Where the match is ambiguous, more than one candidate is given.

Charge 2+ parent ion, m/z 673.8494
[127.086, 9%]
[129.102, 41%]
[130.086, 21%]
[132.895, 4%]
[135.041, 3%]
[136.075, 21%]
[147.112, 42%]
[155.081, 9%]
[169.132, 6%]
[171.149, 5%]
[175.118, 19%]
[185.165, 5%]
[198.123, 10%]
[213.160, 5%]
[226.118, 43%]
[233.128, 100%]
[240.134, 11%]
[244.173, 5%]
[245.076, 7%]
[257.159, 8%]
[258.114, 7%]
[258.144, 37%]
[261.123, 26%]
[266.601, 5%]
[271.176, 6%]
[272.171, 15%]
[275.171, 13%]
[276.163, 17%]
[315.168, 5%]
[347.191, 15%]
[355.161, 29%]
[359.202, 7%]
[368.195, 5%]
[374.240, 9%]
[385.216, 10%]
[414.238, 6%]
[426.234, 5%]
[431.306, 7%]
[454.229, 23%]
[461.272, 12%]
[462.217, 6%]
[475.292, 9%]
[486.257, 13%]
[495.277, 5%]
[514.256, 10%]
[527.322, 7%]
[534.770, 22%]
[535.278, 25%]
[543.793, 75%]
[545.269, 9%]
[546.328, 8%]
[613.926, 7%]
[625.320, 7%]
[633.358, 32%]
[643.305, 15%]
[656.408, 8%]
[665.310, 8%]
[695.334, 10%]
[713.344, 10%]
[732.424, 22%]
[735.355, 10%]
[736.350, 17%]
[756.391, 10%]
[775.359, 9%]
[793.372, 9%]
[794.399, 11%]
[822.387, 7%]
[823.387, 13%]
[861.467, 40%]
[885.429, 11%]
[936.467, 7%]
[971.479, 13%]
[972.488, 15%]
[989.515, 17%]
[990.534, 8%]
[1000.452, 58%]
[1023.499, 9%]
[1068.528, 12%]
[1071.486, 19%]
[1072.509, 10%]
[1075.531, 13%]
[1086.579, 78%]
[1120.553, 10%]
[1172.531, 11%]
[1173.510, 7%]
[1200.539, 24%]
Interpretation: PYPQEVSATVQK
Chance of being right: 0.99
Could also be: none found
Monoisotopic mass: 1345.6878 Da
Precursor mass error: -2.6 ppm
Intensity explained: 54%
Bonds covered: 11 of 11
Measured neutral mass: 1345.684 Da
Ions assigned:
y1 +K	147.112
y2 +Q	275.171
y3 +V	374.240
y4 +T	475.292
y5 +A	546.328
y6 +S	633.358
y7 +V	732.424
y8 +E	861.467
y9 +Q	989.515
y10 +P	1086.579
y10 2+	543.793
y11 2+ +Y	625.320
b2 +PY	261.123
y1-H2O	129.102
y1-NH3	130.086
y2-H2O	257.159
y2-NH3	258.144
y9-H2O 2+	486.257
y10-NH3 2+	535.278
a2	233.128
internal PQ-CO	198.123
internal PQ	226.118
internal PQE	355.161
internal PQEV	454.229
Y immonium	136.075

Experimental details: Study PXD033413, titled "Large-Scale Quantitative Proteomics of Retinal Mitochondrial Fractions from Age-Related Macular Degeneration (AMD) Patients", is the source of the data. The sample was taken from Homo sapiens. Recorded for this sample: material: retinal pigment epithelium, organelle-enriched fraction; clinical group: no AMD (Minnesota Grading System stage 1). Enzyme: trypsin. Acquisition was done on Orbitrap Fusion Lumos.